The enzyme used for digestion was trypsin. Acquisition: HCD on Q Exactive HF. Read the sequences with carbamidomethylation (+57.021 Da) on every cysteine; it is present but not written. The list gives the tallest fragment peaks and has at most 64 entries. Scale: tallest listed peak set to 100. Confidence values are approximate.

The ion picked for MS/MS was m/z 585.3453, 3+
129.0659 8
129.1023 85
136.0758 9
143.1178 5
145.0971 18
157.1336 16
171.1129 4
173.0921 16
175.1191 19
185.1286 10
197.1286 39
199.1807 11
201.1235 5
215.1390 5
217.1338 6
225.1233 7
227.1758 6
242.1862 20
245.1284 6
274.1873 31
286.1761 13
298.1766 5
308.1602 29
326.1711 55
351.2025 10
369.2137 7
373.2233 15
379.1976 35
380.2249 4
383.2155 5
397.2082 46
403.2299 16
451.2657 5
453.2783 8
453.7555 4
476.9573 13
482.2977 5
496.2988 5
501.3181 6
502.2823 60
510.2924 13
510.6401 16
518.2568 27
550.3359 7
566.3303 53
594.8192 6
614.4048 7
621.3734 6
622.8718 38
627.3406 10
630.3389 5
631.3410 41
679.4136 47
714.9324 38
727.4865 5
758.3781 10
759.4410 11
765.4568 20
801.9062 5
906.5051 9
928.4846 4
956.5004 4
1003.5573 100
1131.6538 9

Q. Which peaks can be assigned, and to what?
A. y1 175.1191, y2 274.1873, y3 403.2299, y4 518.2568, y5 631.3410, y6 759.4410, y6(2+) 380.2249, y7 906.5051, y7(2+) 453.7555, y8 1003.5573, y8(2+) 502.2823, y9 1131.6538, y9(2+) 566.3303, y10(2+) 622.8718, y11(2+) 679.4136, y12(2+) 714.9324, y12(3+) 476.9573, y13(2+) 765.4568, y13(3+) 510.6401, b2 225.1233, b3 326.1711, b4 397.2082, b5 510.2924, b3-18 308.1602, b4-18 379.1976, a2 197.1286, a3 298.1766, a4 369.2137, a5 482.2977, internal-TA-28 145.0971, internal-AI-28 157.1336, internal-TA 173.0921, internal-AI 185.1286, internal-II-28 199.1807, internal-IT 215.1390, internal-PF-28 217.1338, internal-II 227.1758, internal-IK 242.1862, internal-PF 245.1284, internal-ITA 286.1761, internal-KPF 373.2233, internal-KPFK 501.3181

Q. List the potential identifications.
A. [Gln->pyro-Glu]-QITAIIKPFKLDEVR [firm, 99%]